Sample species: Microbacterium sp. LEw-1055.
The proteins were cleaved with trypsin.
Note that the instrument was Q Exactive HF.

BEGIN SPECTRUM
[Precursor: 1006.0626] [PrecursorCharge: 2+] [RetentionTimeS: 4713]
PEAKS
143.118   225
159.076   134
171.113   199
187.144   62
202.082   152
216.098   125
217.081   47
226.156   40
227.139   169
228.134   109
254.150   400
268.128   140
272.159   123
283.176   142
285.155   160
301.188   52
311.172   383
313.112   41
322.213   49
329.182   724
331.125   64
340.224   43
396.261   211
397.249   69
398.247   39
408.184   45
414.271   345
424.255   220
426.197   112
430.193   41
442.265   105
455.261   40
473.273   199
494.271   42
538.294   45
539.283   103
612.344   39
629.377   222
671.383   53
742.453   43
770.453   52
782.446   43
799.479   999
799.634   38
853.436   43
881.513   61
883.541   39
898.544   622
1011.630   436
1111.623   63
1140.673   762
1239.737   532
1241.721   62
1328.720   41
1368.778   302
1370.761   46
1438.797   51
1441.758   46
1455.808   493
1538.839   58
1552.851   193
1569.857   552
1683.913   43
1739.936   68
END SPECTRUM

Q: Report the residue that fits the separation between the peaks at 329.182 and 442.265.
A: The match is leucine or isoleucine (L/I): gap 113.083, residue mass 113.084.

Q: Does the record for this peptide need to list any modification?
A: Modifications to report: none.

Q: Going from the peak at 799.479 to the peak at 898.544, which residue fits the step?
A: The match is valine (V): gap 99.065, residue mass 99.068.

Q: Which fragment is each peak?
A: y4+ 473.27, y5+ 629.38, y6+ 742.45, y7+ 799.48, y8+ 898.54, y9+ 1011.63, y10+ 1140.67, y11+ 1239.74, y12+ 1368.78, y13+ 1455.81, y14+ 1569.86, y16+ 1739.94, b2+ 159.08, b3+ 272.16, b4+ 329.18, b5+ 442.27, b15+ 1538.84, y4-H2O+ 455.26, y5-NH3+ 612.34, y7-NH3+ 782.45, y8-NH3+ 881.51, y13-NH3+ 1438.80, y14-NH3+ 1552.85, b3-H2O+ 254.15, b4-H2O+ 311.17, b5-H2O+ 424.26, b6-H2O+ 538.29, b6-NH3+ 539.28, b9-H2O+ 853.44, a4+ 301.19, a5+ 414.27, internal LG-CO 143.12, internal LG 171.11, internal NS 202.08, internal SE 217.08, internal IN 228.13, internal GIN 285.16, internal NSE-H2O 313.11, internal NSE 331.13, internal NSEV 430.19

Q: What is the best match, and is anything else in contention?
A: GTLGINSEVEIVGLRPTQK - 99%

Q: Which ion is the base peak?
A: The peak at m/z 799.479 is the ion y7+, which here means the last 7 residues (GLRPTQK), charge 1+.

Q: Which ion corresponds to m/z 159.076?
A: The peak at m/z 159.076 is the ion b2+, which here means the first 2 residues (GT), charge 1+.

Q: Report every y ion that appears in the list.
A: y4, y5, y6, y7, y8, y9, y10, y11, y12, y13, y14 and y16.